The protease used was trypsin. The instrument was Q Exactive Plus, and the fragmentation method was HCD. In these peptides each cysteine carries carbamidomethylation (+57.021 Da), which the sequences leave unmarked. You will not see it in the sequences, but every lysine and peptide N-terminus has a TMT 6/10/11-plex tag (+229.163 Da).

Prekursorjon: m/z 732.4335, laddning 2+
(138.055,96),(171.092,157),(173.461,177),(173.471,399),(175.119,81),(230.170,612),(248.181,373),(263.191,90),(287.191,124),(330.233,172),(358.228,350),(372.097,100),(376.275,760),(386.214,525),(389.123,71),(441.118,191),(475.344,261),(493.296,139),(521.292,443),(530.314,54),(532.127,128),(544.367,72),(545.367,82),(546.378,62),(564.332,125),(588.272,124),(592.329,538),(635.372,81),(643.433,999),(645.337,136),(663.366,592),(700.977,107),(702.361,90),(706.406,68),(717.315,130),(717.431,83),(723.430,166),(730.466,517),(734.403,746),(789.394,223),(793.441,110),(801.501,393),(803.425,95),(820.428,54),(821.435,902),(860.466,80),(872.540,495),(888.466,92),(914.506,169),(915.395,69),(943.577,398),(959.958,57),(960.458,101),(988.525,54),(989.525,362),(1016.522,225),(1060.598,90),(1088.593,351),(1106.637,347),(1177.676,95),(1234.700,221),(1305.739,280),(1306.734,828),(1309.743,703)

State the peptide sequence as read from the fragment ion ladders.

The neutral mass calculated from the precursor m/z 732.4335 and charge 2+ is 1462.852 Da.

y ions: C-terminus first, starting mass water plus a proton (19.018):
y1 376.275: +357.257 = K(+229.16)
y2 475.344: +99.069 = V
y3 546.378: +71.034 = A
y4 643.433: +97.055 = P
y5 730.466: +87.033 = S
y6 801.501: +71.035 = A
y7 872.540: +71.039 = A
y8 943.577: +71.037 = A
y9 1106.637: +163.060 = Y
y10 1177.676: +71.039 = A
Final y -> MH+: 286.18 = G with the terminal +229.16

b-ion ladder, read starting at the N-terminus, from a single proton (1.007):
b1 287.191: +286.184 = G with the terminal +229.16
b2 358.228: +71.037 = A
b3 521.292: +163.064 = Y
b4 592.329: +71.037 = A
b5 663.366: +71.037 = A
b6 734.403: +71.037 = A
b7 821.435: +87.032 = S
b9 989.525: +168.090 = a gap, perhaps A + P
b10 1088.593: +99.068 = V
Last b ion to whole peptide (MH+, less water): 357.26 = K(+229.16)

Match: GAYAAASPAVK, calculated mass 1462.855 Da.

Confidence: 0.99
Explained peaks: [(643.43, "y4"), (821.44, "b7"), (376.28, "y1"), (734.40, "b6"), (230.17, "cleaved tag"), (663.37, "b5"), (592.33, "b4"), (730.47, "y5"), (872.54, "y7"), (521.29, "b3"), (943.58, "y8"), (801.50, "y6"), (989.53, "b9"), (1088.59, "b10"), (358.23, "b2"), (1106.64, "y9"), (475.34, "y2"), (330.23, "a2"), (723.43, "parent-H2O++"), (493.30, "a3"), (564.33, "a4"), (287.19, "b1"), (793.44, "a7"), (803.43, "b7-H2O"), (1177.68, "y10"), (1060.60, "a10"), (635.37, "a5"), (706.41, "a6"), (546.38, "y3")]